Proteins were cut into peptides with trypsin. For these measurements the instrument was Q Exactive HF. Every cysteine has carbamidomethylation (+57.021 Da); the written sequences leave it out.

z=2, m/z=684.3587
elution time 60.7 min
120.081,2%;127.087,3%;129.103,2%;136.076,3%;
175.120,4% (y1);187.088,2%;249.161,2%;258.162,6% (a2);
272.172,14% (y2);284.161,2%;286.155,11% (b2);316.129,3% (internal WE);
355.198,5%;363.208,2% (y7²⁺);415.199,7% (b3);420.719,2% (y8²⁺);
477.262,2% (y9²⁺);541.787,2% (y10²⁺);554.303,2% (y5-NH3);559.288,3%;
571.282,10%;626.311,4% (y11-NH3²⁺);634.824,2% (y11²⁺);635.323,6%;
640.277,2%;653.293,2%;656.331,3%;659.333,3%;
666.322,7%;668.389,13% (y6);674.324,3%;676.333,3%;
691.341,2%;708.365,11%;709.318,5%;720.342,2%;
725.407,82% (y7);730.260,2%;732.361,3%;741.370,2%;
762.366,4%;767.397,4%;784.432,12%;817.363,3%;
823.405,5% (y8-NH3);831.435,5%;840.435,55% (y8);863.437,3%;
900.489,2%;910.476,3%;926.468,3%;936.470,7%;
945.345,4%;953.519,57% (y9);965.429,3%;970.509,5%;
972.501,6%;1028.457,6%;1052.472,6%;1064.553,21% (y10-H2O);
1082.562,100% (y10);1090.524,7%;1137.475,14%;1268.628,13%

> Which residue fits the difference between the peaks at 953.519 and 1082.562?
The peaks are 129.043 apart, matching glutamate (E) with residue mass 129.043.

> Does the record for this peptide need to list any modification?
No.

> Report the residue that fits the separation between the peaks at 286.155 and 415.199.
Delta = 129.044; match: glutamate (E) (residue mass 129.043).

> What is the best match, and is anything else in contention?
VWELDGPNGKPR
Estimated probability: 99%

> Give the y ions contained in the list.
y1, y2, y6, y7, y8, y9, y10 and y11.

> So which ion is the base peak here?
That peak, m/z 1082.562, is y10: the last 10 residues (ELDGPNGKPR), charge 1+.

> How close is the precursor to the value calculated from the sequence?
A theoretical m/z of 684.3570 puts the error at +2.6 ppm.